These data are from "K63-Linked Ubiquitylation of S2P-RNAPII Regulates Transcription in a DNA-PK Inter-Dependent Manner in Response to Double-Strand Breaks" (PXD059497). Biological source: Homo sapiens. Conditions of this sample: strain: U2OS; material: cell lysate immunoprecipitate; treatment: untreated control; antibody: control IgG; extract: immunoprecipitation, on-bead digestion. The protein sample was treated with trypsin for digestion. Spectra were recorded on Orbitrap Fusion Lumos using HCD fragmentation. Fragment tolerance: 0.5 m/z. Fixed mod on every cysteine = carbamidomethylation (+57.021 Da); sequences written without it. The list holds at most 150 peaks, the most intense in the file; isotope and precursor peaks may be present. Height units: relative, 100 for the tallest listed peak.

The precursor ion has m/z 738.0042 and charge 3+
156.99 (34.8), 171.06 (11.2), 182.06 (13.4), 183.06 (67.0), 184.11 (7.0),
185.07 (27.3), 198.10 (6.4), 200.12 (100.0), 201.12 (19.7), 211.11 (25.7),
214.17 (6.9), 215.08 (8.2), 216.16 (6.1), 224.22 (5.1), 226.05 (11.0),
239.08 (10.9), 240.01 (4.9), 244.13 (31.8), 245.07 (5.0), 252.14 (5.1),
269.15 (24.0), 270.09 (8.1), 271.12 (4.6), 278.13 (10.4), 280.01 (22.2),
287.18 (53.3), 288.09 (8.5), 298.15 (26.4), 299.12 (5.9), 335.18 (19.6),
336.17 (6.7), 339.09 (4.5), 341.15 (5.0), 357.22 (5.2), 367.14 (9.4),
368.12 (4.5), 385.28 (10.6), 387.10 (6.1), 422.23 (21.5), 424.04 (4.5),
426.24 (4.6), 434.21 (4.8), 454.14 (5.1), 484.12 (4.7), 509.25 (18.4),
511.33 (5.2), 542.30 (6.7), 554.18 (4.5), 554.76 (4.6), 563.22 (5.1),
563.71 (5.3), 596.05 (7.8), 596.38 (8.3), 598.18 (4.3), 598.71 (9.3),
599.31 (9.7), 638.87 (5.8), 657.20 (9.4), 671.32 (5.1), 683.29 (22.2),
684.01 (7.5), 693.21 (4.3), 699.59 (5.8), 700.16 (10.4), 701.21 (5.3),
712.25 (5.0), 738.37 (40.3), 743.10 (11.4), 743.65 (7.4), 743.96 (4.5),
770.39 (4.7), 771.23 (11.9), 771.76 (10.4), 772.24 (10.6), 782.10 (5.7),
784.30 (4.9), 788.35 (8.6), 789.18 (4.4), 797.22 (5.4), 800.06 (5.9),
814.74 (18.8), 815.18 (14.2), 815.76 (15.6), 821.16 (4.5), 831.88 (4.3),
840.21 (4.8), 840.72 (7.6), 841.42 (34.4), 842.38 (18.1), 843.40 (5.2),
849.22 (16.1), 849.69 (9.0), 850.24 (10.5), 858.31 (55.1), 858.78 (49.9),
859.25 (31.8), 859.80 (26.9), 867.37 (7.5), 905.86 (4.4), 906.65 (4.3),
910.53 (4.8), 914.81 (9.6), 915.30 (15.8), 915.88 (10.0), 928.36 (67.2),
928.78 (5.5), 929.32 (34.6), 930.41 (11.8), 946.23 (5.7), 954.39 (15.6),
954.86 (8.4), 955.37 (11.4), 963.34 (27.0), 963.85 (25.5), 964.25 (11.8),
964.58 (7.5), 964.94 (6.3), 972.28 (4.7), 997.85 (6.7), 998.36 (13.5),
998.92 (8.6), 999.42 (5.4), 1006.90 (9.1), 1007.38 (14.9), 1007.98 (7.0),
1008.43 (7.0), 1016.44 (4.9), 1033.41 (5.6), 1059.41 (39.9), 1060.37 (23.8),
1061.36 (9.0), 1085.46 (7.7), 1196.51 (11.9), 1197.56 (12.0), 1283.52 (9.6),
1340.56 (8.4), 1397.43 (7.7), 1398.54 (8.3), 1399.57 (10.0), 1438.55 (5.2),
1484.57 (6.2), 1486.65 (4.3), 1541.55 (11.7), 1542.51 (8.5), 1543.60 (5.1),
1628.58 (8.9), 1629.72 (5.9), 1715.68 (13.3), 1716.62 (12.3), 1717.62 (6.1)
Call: AKSPISSGSGGSHMSGTSSSSGMK - very strong, 99%
Mass error: +0.5 ppm | Share of listed intensity explained: 44% | Bond coverage: 21 of 23 | Source protein: Mediator of RNA polymerase II transcription subunit 1 (MED1, Q15648) | Measured neutral mass: 2210.991 Da
Assigned peaks: 200.12 = b2, 928.36 = y10, 183.06 = b2-NH3, 858.31 = y19(2+), 287.18 = b3, 1059.41 = y11, 841.42 = y9, 963.34 = y21(2+), 269.15 = b3-H2O, 1060.37 = y11 13C, 683.29 = y7, 422.23 = y4, 335.18 = y3, 814.74 = y18(2+), 509.25 = y5, 842.38 = y9 13C, 915.30 = y20(2+), 954.39 = y21-H2O(2+), 1007.38 = y22(2+), 182.06 = b2-H2O, 1715.68 = y19, 1716.62 = y19 13C, 771.23 = y17(2+), 1196.51 = y12, 1541.55 = y17, 743.10 = y16(2+), 278.13 = y2, 1283.52 = y13, 367.14 = b4-NH3, 598.71 = y12(2+), 1628.58 = y18, 1542.51 = y17 13C, 1340.56 = y14, 596.38 = y6, 1484.57 = y16, 1629.72 = y18 13C, 1033.41 = b23(2+), 671.32 = b7, 1016.44 = b12, 784.30 = y8